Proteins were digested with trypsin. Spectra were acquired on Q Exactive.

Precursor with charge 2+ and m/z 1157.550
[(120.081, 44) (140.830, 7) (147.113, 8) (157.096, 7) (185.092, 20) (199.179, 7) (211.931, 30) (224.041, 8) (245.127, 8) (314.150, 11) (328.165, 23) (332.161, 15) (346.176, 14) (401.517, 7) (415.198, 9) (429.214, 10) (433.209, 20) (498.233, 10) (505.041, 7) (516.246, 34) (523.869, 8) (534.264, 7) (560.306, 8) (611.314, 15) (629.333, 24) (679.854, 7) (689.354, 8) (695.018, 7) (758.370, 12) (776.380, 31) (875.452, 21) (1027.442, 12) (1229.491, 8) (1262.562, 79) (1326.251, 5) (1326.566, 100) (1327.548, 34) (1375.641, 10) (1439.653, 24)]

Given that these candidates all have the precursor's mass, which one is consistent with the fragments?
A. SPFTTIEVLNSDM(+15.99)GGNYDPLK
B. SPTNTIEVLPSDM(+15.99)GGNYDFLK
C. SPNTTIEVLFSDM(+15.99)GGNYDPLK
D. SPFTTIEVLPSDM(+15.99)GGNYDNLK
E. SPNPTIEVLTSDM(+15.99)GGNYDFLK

SPFTTIEVLPSDM(+15.99)GGNYDNLK, choice D.

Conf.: very strong, 99%
Peak labels: y12 (1326.566); y12-CH4SO (1262.562); imm F (120.081); b5-H2O (516.246); b7 (776.380); y13 (1439.653); b6-H2O (629.333); internal-PFT-H2O (328.165); b8 (875.452); b2 (185.092); b4 (433.209); b3 (332.161); internal-PFT (346.176); b7-H2O (758.370); y9 (1027.442); b3-H2O (314.150); b4-H2O (415.198); internal-PF (245.127); y1 (147.113); y11 (1229.491); internal-PFTTIE (689.354); internal-PFTTI (560.306); a2 (157.096); b5 (534.264)